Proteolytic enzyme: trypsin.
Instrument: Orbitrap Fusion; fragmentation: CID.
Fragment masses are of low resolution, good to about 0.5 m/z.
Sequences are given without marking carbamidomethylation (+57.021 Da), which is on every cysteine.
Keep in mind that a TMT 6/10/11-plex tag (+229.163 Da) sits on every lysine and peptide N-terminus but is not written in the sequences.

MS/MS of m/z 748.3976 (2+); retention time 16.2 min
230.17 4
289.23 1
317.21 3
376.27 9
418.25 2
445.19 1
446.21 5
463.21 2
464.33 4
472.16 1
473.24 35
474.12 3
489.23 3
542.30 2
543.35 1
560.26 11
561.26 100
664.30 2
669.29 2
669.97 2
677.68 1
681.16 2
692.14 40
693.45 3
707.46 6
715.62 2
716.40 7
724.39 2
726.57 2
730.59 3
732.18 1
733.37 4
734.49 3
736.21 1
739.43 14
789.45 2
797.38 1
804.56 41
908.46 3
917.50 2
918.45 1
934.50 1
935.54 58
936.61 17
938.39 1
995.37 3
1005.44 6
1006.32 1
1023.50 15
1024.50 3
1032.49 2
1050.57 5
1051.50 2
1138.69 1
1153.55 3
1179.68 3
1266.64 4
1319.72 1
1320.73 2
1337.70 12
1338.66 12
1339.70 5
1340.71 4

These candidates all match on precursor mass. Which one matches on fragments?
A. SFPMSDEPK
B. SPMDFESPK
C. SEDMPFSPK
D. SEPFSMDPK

C; SEDMPFSPK. A count of matched b and y ions gives 11 for A, 8 for B, 14 for C and 9 for D.

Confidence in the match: 99%
Explained peaks:
m/z 376.27: y1
m/z 473.24: y2
m/z 560.26: y3
m/z 707.46: y4
m/z 804.56: y5
m/z 935.54: y6
m/z 1050.57: y7
m/z 1179.68: y8
m/z 317.21: b1
m/z 446.21: b2
m/z 561.26: b3
m/z 692.14: b4
m/z 789.45: b5
m/z 1023.50: b7
m/z 542.30: y3-H2O
m/z 917.50: y6-H2O
m/z 1005.44: b7-H2O
m/z 289.23: a1
m/z 908.46: a6
m/z 739.43: precursor-H2O++
m/z 474.12: y2 M+1
m/z 936.61: y6 M+1
m/z 1006.32: b7-H2O M+1
m/z 1024.50: b7 M+1
m/z 1051.50: y7 M+1